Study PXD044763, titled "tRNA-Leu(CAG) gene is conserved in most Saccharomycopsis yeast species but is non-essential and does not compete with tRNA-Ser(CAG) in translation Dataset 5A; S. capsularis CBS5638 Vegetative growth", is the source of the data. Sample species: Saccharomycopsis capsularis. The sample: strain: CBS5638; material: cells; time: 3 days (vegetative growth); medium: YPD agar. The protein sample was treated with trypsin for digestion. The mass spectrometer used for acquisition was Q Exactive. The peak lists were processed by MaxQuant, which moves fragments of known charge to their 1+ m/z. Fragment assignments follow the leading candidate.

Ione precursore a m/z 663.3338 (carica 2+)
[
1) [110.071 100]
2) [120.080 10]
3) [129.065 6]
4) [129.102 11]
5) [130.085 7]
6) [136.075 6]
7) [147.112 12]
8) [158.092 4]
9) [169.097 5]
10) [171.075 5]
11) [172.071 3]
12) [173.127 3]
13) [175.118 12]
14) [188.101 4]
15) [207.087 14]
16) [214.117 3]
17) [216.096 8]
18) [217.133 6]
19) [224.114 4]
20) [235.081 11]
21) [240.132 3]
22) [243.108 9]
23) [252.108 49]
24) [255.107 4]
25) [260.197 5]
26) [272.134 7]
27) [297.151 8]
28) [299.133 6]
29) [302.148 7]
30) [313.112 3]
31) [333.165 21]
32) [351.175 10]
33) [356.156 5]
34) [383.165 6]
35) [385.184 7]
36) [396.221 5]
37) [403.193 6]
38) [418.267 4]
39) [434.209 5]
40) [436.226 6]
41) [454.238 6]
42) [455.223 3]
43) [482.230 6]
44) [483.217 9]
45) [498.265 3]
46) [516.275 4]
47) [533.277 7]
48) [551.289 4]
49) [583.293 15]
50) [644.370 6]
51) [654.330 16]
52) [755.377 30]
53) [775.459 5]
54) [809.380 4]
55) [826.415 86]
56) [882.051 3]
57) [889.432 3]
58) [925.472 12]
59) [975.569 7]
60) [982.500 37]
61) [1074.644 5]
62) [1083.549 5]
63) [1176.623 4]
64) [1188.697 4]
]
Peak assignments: 175.118 (y1), 436.226 (y3), 583.293 (y4), 654.330 (y5), 755.377 (y6), 826.415 (y7), 925.472 (y8), 982.500 (y9), 1083.549 (y10), 129.065 (b2), 243.108 (b3), 158.092 (y1-NH3), 272.134 (y2-NH3), 809.380 (y7-NH3), 454.238 (y8-H2O 2+), 533.277 (y10-H2O 2+), 383.165 (b5-H2O), 482.230 (b6-H2O), 483.217 (b6-NH3), 172.071 (internal GN), 188.101 (internal NT-CO), 216.096 (internal NT), 120.080 (imm F)
First choice: AGNTGVATAFFNR (0.99)
Chemical formula: C58H88N18O18
Calculated monoisotopic mass: 1324.6524 Da
Matched intensity: 45%
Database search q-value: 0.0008
Source protein: RNA helicase (DASC09_000610, A0AAV5QD93)
Protein positions: 511-523
Measured neutral mass: 1324.653 Da